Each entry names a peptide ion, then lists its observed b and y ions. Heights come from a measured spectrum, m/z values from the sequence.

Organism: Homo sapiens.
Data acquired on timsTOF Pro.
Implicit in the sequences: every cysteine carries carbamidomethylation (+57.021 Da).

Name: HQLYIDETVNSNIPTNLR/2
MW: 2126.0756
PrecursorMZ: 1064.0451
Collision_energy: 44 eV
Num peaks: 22
266.12 229 b2
379.21 367 b3
402.25 254 y3
503.29 40 y4
542.27 999 b4
600.35 821 y5
655.36 963 b5
713.43 247 y6
770.38 480 b6
827.47 305 y7
899.43 476 b7
914.51 450 y8
1000.47 392 b8
1028.55 320 y9
1099.54 33 b9
1127.62 320 y10
1228.66 178 y11
1357.71 320 y12
1414.66 124 b12
1472.73 501 y13
1527.74 196 b13
1585.82 113 y14

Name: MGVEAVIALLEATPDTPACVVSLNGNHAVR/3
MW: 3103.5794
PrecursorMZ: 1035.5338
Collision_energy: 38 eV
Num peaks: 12
288.14 693 b3
417.18 870 b4
488.22 943 b5
587.29 508 b6
653.35 588 y6
700.37 733 b7
771.41 999 b8
884.49 330 b9
997.58 975 b10
1126.62 169 b11
1197.65 902 b12
1298.70 620 b13

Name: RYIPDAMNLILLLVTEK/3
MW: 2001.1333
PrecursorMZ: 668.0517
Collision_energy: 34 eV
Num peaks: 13
433.26 453 b3
476.27 160 y4
481.23 866 b8^2+
589.36 403 y5
645.34 536 b5
702.44 381 y6
716.37 999 b6
815.52 430 y7
847.41 309 b7
928.61 149 y8
961.46 679 b8
1074.54 182 b9
1155.73 287 y10

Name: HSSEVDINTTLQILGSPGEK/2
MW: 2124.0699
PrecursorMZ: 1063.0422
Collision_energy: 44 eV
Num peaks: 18
225.10 460 b2
333.18 497 y3
430.23 460 y4
441.17 406 b4
517.26 460 y5
540.24 999 b5
574.28 539 y6
655.27 557 b6
687.37 545 y7
768.35 394 b7
800.45 587 y8
882.40 654 b8
928.51 612 y9
1084.49 357 b10
1197.57 327 b11
1243.69 363 y12
1357.73 315 y13
1470.82 533 y14

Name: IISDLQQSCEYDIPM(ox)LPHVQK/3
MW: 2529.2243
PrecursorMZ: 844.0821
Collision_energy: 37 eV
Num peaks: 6
483.27 999 y8^2+
930.93 691 y15^2+
994.96 622 y16^2+
1045.50 594 b9
1051.51 894 y17^2+
1078.61 63 y9

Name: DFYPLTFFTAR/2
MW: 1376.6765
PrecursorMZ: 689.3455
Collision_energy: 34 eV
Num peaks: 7
263.10 482 b2
426.17 655 b3
494.27 475 y4
641.34 462 y5
742.39 999 y6
855.47 317 y7
952.53 689 y8

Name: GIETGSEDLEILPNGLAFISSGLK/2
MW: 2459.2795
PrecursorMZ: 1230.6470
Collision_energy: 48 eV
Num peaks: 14
401.20 871 b4
458.22 927 b5
491.28 400 y5
604.37 919 y6
674.30 464 b7
751.43 639 y7
822.47 639 y8
902.41 216 b9
1031.45 543 b10
1144.54 288 b11
1203.67 536 y12
1257.62 999 b12
1316.76 200 y13
1429.84 168 y14

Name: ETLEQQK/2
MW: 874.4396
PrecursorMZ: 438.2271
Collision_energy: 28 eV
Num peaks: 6
275.17 999 y2
344.18 636 b3
403.23 594 y3
532.27 454 y4
645.36 776 y5
746.40 678 y6

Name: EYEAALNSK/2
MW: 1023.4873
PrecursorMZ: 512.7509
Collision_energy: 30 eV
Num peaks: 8
234.14 659 y2
293.11 484 b2
348.19 622 y3
461.27 427 y4
532.31 496 y5
603.35 999 y6
732.39 352 y7
895.45 264 y8

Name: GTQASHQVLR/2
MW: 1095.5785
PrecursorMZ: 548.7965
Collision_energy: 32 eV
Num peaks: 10
287.14 510 b3
387.27 629 y3
515.33 810 y4
582.26 468 b6
652.39 678 y5
710.32 391 b7
739.42 573 y6
809.39 251 b8
810.46 999 y7
922.47 433 b9